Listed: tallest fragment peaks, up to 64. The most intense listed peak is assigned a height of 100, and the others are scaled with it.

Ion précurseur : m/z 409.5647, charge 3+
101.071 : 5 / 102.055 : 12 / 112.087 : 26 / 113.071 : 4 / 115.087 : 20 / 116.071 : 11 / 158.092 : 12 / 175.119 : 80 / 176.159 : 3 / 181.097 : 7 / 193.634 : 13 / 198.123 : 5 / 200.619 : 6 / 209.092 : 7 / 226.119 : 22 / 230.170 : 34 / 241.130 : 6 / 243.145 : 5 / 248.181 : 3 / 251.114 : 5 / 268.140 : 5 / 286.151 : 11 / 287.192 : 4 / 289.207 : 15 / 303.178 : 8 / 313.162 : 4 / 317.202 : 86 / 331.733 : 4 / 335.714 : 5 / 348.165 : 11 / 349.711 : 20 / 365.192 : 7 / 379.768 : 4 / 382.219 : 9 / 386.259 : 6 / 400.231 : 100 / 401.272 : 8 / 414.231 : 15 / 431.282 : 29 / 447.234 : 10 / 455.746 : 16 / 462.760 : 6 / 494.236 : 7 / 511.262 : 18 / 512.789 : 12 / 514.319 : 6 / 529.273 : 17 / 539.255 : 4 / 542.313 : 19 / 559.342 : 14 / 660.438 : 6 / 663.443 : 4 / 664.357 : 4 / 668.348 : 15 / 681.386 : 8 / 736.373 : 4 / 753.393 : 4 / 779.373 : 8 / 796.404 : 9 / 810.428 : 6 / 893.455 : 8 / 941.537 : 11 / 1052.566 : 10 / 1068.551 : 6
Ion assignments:
- 175.119: y1
- 303.178: y2
- 400.231: y3
- 200.619: y3^2
- 529.273: y4
- 455.746: y7^2
- 317.202: b1
- 542.313: b3
- 349.711: b4^2
- 414.231: b5^2
- 462.760: b6^2
- 1052.566: b7
- 158.092: y1-NH3
- 286.151: y2-NH3
- 382.219: y3-H2O
- 511.262: y4-H2O
- 668.348: y5-NH3
- 796.404: y6-NH3
- 893.455: y7-NH3
- 447.234: y7-NH3^2
- 681.386: b4-NH3
- 810.428: b5-NH3
- 289.207: a1
- 386.259: a2
- 514.319: a3
- 198.123: internal PQ-CO
- 226.119: internal PQ
- 736.373: internal PQREPQ
- 101.071: immonium Q
- 102.055: immonium E
- 112.087: immonium R-NH3
- 230.170: cleaved tag
Top hit: (tmt)-SPQREPQR
Assignment confidence: 99%
Formula: C48[13C]4H88N17[15N]O16
Precursor error: -0.6 ppm
Intensity explained: 72%
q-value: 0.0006
Protein: Serine/threonine-protein kinase PAK 4 (PAK4, O96013)
Protein positions: 291-298
Protein's organism: Homo sapiens
Measured neutral mass: 1225.672 Da
Stretches of unproven order: P2-Q3

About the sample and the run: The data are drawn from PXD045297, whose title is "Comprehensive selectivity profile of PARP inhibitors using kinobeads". Sample origin: Homo sapiens. Conditions of this sample: material: lysate mix of HEK293, K-562, HepG2 cells and placenta; method: kinobeads pull-down, TMT labelled. Enzyme used for proteolysis: trypsin.